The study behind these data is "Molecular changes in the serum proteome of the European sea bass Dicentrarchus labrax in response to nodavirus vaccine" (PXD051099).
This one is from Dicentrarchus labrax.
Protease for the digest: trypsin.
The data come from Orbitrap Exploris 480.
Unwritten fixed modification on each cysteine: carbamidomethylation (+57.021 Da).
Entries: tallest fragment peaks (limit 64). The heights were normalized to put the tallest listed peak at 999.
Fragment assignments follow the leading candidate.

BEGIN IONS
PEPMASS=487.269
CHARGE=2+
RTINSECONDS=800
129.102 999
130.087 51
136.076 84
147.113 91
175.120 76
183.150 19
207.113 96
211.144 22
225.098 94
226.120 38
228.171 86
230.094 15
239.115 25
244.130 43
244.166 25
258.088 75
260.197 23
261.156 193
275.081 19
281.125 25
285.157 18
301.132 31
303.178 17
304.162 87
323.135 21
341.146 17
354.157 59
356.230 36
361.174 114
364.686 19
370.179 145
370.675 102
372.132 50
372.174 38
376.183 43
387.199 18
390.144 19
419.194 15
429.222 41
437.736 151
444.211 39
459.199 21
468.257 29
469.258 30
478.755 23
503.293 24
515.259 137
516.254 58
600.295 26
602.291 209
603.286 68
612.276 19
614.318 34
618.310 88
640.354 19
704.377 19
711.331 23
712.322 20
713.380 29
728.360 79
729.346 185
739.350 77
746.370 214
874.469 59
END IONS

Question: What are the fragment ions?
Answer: 147.11 y1 +K | 261.16 y2 +N | 376.18 y3 +D | 618.31 y5 +EL | 746.37 y6 +Q | 874.47 y7 +K | 437.74 y7^2+ | 228.17 b2 +VK | 356.23 b3 +Q | 713.38 b6 +ELD | 129.10 y1-H2O | 130.09 y1-NH3 | 244.13 y2-NH3 | 600.30 y5-H2O | 728.36 y6-H2O | 729.35 y6-NH3 | 364.69 y6-H2O^2+ | 429.22 y7-NH3^2+ | 211.14 b2-NH3 | 478.76 precursor-NH3^2+

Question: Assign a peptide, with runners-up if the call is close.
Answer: VKQELDNK (prob. 99%)
Probably mixed in: AYHSPNER (2+, m/z 487.23): 175.12 y1 | 304.16 y2 | 459.20 b4 | 515.26 y4 | 602.29 y5 | 739.35 y6